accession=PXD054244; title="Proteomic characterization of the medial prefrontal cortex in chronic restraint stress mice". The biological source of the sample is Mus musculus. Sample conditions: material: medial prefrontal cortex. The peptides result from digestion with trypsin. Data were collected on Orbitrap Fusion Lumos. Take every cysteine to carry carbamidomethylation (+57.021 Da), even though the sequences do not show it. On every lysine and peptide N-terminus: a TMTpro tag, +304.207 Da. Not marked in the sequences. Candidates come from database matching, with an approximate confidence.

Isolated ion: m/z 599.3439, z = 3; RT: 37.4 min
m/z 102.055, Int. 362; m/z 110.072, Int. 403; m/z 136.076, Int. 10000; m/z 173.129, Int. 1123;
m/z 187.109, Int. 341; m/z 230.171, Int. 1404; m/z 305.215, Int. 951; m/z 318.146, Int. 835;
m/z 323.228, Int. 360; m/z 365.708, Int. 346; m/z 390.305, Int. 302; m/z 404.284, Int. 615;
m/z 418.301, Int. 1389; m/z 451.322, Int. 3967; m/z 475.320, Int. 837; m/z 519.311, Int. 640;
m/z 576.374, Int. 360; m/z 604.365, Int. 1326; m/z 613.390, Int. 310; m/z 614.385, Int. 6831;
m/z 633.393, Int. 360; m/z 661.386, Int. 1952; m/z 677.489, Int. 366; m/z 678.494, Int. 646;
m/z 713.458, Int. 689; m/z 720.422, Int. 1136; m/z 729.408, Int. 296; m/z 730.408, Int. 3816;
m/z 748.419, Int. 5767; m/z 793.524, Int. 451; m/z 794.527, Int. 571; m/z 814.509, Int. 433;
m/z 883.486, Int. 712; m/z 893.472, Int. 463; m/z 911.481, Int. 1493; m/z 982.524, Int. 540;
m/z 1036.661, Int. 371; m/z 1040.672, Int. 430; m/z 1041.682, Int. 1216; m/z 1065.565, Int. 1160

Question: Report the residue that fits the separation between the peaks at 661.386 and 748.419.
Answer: Delta = 87.033; match: serine (S) (residue mass 87.032).

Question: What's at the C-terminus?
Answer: The residue is lysine (K).

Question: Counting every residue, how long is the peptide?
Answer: It contains 11 residues.

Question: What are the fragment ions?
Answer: 451.322 -> y1, 614.385 -> y2, 713.458 -> y3, 814.509 -> y4, 418.301 -> b1, 475.320 -> b2, 604.365 -> b3, 661.386 -> b4, 748.419 -> b5, 911.481 -> b6, 982.524 -> b7, 730.408 -> b5-H2O, 893.472 -> b6-H2O, 1065.565 -> b8-H2O, 390.305 -> a1, 576.374 -> a3, 633.393 -> a4, 720.422 -> a5, 883.486 -> a6, 102.055 -> E immonium, 136.076 -> Y immonium, 305.215 -> whole tag

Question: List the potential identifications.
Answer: LGEGSYATVYK
P(correct): 99%

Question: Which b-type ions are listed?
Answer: b1, b2, b3, b4, b5, b6 and b7.

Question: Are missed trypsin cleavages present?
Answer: Zero missed sites.

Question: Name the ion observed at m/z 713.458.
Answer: For m/z 713.458, the assignment is y3: the last 3 residues (VYK), charge 1+.

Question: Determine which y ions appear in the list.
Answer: y1, y2, y3 and y4.